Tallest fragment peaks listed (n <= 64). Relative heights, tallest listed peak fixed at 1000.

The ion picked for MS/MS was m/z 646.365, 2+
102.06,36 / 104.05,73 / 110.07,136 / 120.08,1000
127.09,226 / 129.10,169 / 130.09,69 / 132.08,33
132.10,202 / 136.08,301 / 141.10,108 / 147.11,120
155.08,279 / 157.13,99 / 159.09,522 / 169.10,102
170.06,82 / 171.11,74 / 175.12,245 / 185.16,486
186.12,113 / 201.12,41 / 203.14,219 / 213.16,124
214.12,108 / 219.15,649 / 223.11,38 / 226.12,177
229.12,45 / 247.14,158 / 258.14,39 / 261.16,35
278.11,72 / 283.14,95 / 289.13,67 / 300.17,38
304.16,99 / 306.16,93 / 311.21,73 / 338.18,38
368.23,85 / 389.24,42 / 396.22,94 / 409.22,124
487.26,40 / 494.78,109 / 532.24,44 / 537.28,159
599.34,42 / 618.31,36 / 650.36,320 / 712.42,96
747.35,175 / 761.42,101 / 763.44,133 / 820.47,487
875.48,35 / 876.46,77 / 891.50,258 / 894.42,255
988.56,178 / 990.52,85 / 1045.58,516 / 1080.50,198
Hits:
- FVGPAGLLQAYR	very likely, 90%
Chemical formula: C61H94N16O15 | Calculated monoisotopic mass: 1290.7085 Da | Intensity explained: 56%
Interpreted peaks:
imm. F: 120.08
internal GP-CO: 127.09
imm. Y: 136.08
internal PA-CO: 141.10
internal GP: 155.08
internal PA: 169.10
internal GL: 171.11
y1+: 175.12
a2+: 219.15
internal GPA: 226.12
b2+: 247.14
internal GPAG: 283.14
b3+: 304.16
y2+: 338.18
y3+: 409.22
y9++: 494.78
y4+: 537.28
y5+: 650.36
y6+: 763.44
y7+: 820.47
y8+: 891.50
y9+: 988.56
y10+: 1045.58

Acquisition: Proteins were digested with trypsin. Recorded on Q Exactive.